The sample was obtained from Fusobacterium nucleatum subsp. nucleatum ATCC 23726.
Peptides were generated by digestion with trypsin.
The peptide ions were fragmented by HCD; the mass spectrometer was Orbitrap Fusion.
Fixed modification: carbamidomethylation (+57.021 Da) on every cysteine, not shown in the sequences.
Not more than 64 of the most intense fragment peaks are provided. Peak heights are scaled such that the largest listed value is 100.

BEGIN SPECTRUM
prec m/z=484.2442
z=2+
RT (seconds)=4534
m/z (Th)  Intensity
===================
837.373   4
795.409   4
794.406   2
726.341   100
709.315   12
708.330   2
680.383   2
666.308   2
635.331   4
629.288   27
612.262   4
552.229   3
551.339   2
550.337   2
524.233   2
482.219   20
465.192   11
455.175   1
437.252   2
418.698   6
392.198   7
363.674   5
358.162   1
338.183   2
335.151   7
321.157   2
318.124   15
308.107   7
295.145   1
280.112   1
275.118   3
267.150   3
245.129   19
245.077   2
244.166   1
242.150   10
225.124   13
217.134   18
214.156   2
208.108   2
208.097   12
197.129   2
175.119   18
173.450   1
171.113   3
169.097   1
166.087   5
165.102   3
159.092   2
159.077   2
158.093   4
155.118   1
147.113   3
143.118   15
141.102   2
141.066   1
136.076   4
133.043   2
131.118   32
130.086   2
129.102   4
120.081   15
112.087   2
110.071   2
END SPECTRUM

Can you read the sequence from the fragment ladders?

Precursor at m/z 484.2442 and 2+, hence neutral mass 966.474 Da.

y ions, from the C-terminus, starting at water plus a proton (19.018):
y1 175.119: +156.101 = R
y2 335.151: +160.032 = C(+57.02)
y3 482.219: +147.068 = F
y4 629.288: +147.069 = F
y5 726.341: +97.053 = P
Difference between MH+ and the last y ion: 241.14 = a mass that would fit L/I + Q

These steps get as far as [241.14 Da]PFFCR, leaving the gaps open.

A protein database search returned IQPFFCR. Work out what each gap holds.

The gap of 241.14 is IQ, calculated 241.143.
Its calculated mass is 966.475 Da, and the precursor gives 966.474.

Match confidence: 99%
Annotated peaks: Imm-R-NH3 (112.087) | Imm-F (120.081) | Imm-C(cam) (133.043) | y1-NH3 (158.093) | y1 (175.119) | a2 (214.156) | PF-CO internal (217.134) | b2-NH3 (225.124) | b2 (242.150) | PF internal (245.129) | FF-CO internal (267.150) | FC-CO internal (280.112) | FF internal (295.145) | FC internal (308.107) | y2-NH3 (318.124) | y2 (335.151) | y5++ (363.674) | PFF internal (392.198) | FFC internal (455.175) | y3-NH3 (465.192) | y3 (482.219) | PFFC internal (552.229) | y4-NH3 (612.262) | y4 (629.288) | y5-NH3 (709.315) | y5 (726.341) | y6-NH3 (837.373)